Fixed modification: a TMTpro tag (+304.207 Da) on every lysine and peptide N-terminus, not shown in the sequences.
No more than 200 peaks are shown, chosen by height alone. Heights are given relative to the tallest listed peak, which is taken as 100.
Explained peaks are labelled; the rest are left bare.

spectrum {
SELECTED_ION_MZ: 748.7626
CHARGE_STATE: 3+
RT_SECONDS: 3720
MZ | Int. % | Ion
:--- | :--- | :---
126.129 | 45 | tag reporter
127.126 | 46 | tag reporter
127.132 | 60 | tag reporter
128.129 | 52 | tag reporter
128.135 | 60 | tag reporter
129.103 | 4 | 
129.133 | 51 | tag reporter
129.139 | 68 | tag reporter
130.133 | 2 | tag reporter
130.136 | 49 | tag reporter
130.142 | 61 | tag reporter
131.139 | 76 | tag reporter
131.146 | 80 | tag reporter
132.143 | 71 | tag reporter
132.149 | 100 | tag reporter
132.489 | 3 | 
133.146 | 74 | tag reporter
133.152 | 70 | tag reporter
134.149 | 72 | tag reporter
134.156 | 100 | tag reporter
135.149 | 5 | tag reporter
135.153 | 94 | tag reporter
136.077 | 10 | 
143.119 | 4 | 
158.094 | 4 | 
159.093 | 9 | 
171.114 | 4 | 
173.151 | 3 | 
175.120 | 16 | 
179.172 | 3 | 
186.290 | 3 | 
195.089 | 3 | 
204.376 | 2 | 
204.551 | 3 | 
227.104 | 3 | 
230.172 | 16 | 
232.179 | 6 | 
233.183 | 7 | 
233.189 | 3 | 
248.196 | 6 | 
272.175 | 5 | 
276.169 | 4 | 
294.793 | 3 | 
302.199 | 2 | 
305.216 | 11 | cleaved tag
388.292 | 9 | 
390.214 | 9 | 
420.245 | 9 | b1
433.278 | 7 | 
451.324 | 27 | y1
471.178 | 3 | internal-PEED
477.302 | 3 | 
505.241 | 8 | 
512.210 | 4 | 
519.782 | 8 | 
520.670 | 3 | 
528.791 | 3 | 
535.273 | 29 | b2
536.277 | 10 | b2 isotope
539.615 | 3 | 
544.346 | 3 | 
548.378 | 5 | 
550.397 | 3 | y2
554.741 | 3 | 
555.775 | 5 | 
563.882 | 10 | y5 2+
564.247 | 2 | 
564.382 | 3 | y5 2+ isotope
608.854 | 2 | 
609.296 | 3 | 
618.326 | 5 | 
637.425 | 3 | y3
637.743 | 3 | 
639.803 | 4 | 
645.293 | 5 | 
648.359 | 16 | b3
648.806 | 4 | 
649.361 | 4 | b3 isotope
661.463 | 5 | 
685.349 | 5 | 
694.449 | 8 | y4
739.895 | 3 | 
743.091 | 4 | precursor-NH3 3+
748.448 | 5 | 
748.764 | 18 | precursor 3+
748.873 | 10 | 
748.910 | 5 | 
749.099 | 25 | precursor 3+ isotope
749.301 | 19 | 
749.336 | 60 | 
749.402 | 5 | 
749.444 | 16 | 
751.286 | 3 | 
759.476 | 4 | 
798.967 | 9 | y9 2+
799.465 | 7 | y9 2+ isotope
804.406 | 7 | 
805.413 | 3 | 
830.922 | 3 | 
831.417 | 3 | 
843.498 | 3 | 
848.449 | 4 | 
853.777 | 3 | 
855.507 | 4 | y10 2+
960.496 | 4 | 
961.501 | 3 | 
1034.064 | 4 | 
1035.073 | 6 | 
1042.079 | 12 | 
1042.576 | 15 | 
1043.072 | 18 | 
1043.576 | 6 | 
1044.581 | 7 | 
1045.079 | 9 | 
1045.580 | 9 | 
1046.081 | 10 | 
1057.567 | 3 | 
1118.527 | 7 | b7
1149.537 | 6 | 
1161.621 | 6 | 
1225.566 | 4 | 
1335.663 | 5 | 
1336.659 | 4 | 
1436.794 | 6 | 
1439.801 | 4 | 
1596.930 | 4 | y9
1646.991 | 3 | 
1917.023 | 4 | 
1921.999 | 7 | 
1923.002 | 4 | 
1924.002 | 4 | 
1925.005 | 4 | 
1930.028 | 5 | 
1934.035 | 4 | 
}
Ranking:
  DDIPEEDKGSVK, 99%
Precursor mass error: +8.6 ppm | Share of listed intensity explained: 72% | Order taken from the database: P4-D7

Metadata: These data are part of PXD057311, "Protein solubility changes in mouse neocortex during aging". Organism(s): Mus musculus. Experimental condition: run type: fraction series; material: neocortex; fraction: basic pH fraction 42. Cleavage enzyme: trypsin. Note that the data were acquired on Orbitrap Exploris 480 with HCD fragmentation.